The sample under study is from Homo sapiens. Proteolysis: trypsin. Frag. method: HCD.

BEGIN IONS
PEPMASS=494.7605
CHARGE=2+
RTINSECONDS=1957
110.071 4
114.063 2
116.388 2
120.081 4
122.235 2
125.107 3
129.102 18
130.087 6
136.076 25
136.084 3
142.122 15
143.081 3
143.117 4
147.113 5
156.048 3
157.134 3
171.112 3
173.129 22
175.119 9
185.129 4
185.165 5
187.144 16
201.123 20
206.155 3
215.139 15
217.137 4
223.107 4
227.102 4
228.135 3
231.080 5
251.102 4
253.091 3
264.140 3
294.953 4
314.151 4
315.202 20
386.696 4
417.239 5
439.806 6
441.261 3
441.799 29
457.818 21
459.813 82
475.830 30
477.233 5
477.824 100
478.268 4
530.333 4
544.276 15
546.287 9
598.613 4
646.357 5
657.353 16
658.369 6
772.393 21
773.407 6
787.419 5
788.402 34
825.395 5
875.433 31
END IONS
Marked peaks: 147.113 is y1+ +K, 315.202 is y3+ +PA, 544.276 is y5+ +NN[+0.9840], 657.353 is y6+ +I, 788.402 is y7+ +M, 875.433 is y8+ +S, 201.123 is b2+ +IS, 129.102 is y1-H2O+, 130.087 is y1-NH3+, 314.151 is b3-H2O+, 825.395 is b8-NH3+, 173.129 is a2+
Sequences that fit:
1) ISMINN[+0.9840]PAK: weak
2) ISMIN[+0.9840]NPAK: weak
Measured neutral mass: 987.506 Da